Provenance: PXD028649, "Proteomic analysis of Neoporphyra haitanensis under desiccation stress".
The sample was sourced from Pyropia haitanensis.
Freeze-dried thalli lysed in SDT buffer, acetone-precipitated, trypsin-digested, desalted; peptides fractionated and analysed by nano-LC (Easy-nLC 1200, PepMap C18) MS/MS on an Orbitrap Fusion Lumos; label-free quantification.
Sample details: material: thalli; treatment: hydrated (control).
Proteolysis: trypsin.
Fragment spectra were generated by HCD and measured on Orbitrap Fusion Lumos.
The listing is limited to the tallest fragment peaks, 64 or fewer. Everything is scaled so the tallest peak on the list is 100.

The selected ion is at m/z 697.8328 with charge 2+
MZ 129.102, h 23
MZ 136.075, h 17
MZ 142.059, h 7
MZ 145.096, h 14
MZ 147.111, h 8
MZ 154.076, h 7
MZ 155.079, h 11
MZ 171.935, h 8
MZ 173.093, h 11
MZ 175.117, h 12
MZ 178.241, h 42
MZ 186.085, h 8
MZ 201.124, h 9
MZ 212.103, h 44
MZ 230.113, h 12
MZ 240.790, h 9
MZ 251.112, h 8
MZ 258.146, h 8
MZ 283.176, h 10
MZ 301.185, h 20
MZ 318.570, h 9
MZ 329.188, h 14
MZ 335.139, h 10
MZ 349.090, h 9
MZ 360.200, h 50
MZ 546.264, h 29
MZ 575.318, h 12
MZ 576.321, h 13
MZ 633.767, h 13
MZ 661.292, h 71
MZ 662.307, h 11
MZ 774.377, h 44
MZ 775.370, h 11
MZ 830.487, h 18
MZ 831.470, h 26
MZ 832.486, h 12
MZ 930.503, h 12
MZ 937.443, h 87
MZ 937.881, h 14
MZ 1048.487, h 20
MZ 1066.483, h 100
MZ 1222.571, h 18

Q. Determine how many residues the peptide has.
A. Residues: 13.

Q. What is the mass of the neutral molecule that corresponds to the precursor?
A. 1393.651 Da [(m/z − 1.00728) × 2].

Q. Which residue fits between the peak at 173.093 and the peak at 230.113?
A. Observed difference: 57.020. Matching residue: glycine (G). Residue mass: 57.021.

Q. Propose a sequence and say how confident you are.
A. ATGVEYIDADGQR
Conf.: 0.99

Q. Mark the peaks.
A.
175.117	y1
360.200	y3
546.264	y5
661.292	y6
774.377	y7
937.443	y8
1066.483	y9
1222.571	y11
662.307	y12++
173.093	b2
230.113	b3
329.188	b4
1048.487	y9-H2O
155.079	b2-H2O
212.103	b3-H2O
145.096	a2
258.146	internal TGV
136.075	immonium Y

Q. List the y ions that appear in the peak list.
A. y1, y3, y5, y6, y7, y8, y9, y11 and y12.

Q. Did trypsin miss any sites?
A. Zero.